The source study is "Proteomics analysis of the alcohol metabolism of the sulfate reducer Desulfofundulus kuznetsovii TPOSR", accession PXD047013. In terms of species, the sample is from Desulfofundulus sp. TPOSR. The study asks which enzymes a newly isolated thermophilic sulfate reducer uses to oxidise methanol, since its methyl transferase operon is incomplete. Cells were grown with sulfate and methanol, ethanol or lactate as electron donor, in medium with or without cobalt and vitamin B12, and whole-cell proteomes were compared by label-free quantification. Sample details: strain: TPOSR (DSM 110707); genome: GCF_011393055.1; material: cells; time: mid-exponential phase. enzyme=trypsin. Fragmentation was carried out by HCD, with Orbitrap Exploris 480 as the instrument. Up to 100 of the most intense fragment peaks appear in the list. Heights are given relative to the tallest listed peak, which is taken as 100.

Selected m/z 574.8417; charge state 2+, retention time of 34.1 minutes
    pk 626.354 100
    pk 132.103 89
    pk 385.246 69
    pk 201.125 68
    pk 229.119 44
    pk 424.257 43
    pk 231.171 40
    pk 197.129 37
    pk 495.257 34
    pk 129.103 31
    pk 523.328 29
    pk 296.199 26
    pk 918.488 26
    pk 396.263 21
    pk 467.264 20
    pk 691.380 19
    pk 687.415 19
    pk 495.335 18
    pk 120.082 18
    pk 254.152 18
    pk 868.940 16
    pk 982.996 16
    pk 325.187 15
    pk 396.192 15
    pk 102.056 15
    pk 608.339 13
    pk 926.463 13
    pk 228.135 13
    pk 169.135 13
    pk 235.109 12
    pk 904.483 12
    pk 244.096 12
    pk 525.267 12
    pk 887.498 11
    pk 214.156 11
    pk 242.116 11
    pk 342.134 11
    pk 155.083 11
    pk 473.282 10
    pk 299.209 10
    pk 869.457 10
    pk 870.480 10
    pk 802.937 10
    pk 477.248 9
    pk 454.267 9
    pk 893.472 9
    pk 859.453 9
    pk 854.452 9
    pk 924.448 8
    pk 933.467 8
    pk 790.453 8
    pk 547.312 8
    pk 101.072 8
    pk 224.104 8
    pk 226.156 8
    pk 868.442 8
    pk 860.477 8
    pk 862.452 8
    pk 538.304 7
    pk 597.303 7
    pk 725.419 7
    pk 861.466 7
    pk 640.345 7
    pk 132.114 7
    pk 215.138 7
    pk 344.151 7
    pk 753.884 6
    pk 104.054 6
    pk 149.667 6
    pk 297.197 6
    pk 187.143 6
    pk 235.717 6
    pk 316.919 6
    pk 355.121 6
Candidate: AGVPVVPGSPGVL
Confidence: confident, 99%
Modified residues: none | Chemical formula: C53H89N13O15 | Theoretical neutral mass: 1147.6601 Da | Matched intensity: 44% | Bond coverage: 7 of 12 | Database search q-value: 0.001 | Protein match: Biotin carboxylase (SAMN02745219_01776, A0A1M6GLE0) | Measured neutral mass: 1147.669 Da | Specificity: one end was not made by the enzyme
Annotated peaks:
101.07	a2
132.10	y1
224.10	internal PGS-H2O
228.14	b3
231.17	y2
242.12	internal PGS
254.15	internal GVP
296.20	internal VPV
325.19	b4
385.25	y4
396.19	internal PGSPG
396.26	a5
424.26	b5
454.27	y5-H2O
495.26	internal PGSPGV
523.33	b6
608.34	y7-H2O
626.35	y7
725.42	y8